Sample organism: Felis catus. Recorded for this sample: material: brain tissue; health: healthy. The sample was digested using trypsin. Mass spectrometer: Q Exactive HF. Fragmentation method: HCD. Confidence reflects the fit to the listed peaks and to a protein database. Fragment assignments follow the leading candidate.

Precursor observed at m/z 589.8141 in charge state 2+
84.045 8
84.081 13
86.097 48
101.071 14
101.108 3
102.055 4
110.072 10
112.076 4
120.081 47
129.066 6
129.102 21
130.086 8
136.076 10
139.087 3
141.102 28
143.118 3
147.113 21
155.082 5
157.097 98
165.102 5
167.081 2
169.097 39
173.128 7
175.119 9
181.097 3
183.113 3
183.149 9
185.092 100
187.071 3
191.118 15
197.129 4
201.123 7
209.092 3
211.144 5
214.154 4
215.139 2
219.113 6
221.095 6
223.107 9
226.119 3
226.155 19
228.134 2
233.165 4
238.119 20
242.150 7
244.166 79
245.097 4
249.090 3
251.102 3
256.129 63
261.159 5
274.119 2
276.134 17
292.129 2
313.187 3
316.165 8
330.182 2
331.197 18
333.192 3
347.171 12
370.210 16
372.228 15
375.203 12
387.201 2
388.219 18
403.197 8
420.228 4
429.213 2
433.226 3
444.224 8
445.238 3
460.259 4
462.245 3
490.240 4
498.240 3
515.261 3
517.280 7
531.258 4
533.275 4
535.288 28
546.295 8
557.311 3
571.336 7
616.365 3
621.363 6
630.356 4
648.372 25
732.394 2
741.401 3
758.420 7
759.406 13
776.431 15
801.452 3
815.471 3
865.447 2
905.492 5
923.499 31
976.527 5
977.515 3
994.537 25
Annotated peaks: Imm-Q-NH3 at 84.045, Imm-K-NH3 at 84.081, Imm-L/I at 86.097, Imm-Q at 101.071, Imm-K at 101.108, Imm-F at 120.081, y1-H2O at 129.102, y1-NH3 at 130.086, internal-PA-CO at 141.102, y1 at 147.113, a2 at 157.097, b2-H2O at 167.081, internal-PA at 169.097, b2 at 185.092, internal-AF-CO at 191.118, internal-QL-CO at 214.154, internal-AF at 219.113, y2-H2O at 226.155, a3 at 228.134, internal-LF-CO at 233.165, b3-H2O at 238.119, internal-QL at 242.150, y2 at 244.166, b3 at 256.129, internal-LF at 261.159, internal-FGS-H2O at 274.119, internal-FQ at 276.134, internal-FGS at 292.129, y3-H2O at 313.187, internal-PAF at 316.165, y3 at 331.197, internal-AFQ at 347.171, y4-H2O at 370.210, a4 at 375.203, y4 at 388.219, b4 at 403.197, internal-PAFQ at 444.224, internal-AFQL at 460.259, y5-H2O at 517.280, b5 at 531.258, y5 at 535.288, y10++ at 546.295, internal-PAFQL at 557.311, y6-H2O at 630.356, y6 at 648.372, y7-H2O at 758.420, y7-NH3 at 759.406, y7 at 776.431, y8-H2O at 905.492, y8 at 923.499, y9-H2O at 976.527, y9-NH3 at 977.515, y9 at 994.537
Best hit: SPAFQLFGSPK (0.99)
Calculated monoisotopic mass: 1177.6132 Da
Precursor mass error: +0.4 ppm
Share of listed intensity explained: 82%
Backbone bonds with an ion: 10 of 10
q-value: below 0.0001
Protein match: Lactotransferrin (LTF, A0ABI7ZHK1)
Residues whose order the peaks leave open: none